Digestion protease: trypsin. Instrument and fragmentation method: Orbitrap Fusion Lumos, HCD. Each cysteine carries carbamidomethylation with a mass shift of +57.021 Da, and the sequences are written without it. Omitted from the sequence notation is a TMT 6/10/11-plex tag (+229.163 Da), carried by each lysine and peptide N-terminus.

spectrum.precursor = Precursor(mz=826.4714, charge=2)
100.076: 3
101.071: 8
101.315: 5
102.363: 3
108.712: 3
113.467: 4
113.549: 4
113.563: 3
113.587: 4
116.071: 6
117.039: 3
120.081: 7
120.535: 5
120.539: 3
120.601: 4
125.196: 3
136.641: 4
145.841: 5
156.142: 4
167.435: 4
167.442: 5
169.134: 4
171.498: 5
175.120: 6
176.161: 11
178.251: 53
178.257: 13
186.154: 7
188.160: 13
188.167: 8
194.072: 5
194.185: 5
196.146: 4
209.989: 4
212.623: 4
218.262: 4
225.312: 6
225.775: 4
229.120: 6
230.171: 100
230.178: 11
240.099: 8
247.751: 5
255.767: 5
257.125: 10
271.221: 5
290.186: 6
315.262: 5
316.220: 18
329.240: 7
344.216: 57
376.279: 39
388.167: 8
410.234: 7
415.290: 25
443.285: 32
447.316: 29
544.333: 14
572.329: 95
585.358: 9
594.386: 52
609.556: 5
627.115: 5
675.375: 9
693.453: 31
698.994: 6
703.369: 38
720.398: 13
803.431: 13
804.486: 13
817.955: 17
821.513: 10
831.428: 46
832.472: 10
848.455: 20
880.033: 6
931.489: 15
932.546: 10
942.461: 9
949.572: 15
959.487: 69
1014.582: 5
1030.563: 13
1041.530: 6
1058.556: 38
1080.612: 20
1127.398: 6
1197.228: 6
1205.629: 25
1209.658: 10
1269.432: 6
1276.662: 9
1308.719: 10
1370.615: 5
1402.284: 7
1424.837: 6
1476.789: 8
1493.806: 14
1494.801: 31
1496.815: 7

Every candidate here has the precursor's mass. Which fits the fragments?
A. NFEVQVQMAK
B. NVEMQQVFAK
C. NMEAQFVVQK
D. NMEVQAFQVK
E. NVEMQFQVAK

Answer: B, NVEMQQVFAK.

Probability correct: 99%
Assignments: {"immonium Q": 101.07, "immonium F": 120.08, "int VE": 229.12, "intact tag": 230.17, "int QQ": 257.13, "a1": 316.22, "b1": 344.22, "y1": 376.28, "int MQQ": 388.17, "a2": 415.29, "b2": 443.29, "y2": 447.32, "a3": 544.33, "b3": 572.33, "y3": 594.39, "a4": 675.38, "y4": 693.45, "b4": 703.37, "a5": 803.43, "y5-NH3": 804.49, "precursor-NH3 2+": 817.96, "y5": 821.51, "b5": 831.43, "a6": 931.49, "y6-NH3": 932.55, "b6-NH3": 942.46, "y6": 949.57, "b6": 959.49, "a7": 1030.56, "b7-NH3": 1041.53, "b7": 1058.56, "y7": 1080.61, "b8": 1205.63, "y8": 1209.66, "b9": 1276.66, "y9": 1308.72}